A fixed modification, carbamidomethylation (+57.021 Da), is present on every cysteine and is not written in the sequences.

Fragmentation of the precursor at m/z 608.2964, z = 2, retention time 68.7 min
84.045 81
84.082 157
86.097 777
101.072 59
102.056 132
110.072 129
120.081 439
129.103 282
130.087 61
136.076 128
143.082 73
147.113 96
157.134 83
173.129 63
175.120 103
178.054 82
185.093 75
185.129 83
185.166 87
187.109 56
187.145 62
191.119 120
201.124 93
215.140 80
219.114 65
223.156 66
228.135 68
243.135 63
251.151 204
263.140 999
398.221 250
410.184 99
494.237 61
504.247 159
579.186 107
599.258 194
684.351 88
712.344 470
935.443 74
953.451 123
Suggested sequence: FADQHIPGSPF - 70%
Annotation:
263.140 y2
504.247 y5
219.114 b2
599.258 b5
712.344 b6
953.451 b9
935.443 b9-H2O
191.119 a2
684.351 a6
185.093 SP internal
223.156 HI-CO internal
251.151 HI internal
494.237 DQHI internal
84.045 Q-NH3 immonium
86.097 L/I immonium
101.072 Q immonium
110.072 H immonium
120.081 F immonium

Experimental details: The sample was digested using trypsin. Data were collected with HCD fragmentation on Q Exactive.